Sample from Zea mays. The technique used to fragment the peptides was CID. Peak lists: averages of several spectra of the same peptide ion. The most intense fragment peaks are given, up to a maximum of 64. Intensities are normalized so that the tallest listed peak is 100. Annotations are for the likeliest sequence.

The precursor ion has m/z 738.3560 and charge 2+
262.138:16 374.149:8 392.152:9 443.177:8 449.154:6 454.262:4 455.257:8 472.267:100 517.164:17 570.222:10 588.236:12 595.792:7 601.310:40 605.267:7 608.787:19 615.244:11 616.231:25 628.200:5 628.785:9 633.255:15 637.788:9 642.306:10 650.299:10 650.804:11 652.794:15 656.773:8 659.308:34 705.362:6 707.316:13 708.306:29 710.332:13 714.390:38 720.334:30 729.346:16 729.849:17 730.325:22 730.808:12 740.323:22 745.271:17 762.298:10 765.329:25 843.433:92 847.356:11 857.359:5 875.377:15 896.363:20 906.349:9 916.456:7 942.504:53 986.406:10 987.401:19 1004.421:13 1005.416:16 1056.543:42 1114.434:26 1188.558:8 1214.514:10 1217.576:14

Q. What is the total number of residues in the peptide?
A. It has 13 residues.

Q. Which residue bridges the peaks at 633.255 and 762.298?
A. Peak-to-peak difference 129.043; matches glutamate (E), residue mass 129.043.

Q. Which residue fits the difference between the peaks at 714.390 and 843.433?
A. Between the peaks lies a gap of 129.043, matching glutamate (E), for which the residue mass is 129.043.

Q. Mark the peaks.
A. y2 +DK = 262.138, y4 +PI = 472.267, y5 +E = 601.310, y6 +L = 714.390, y7 +E = 843.433, y8 +V = 942.504, y9 +N = 1056.543, y10²⁺ +C[Carbamidomethyl] = 608.787, y11²⁺ +T = 659.308, b6 = 633.255, b7 +E = 762.298, b8 +L = 875.377, b9 +E = 1004.421, y4-H2O = 454.262, y11-H2O²⁺ = 650.299, y11-NH3²⁺ = 650.804, b5-NH3 = 517.164, b6-H2O = 615.244, b6-NH3 = 616.231, b7-NH3 = 745.271, b8-H2O = 857.359, b9-H2O = 986.406, b9-NH3 = 987.401, a6 = 605.267, precursor-H2O²⁺ = 729.346, internal-C[Carbamidomethyl]NV = 374.149, precursor-H2O²⁺ M+1 = 729.849, b9 M+1 = 1005.416

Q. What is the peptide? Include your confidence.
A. GTTC[Carbamidomethyl]NVELEPIDK, 99%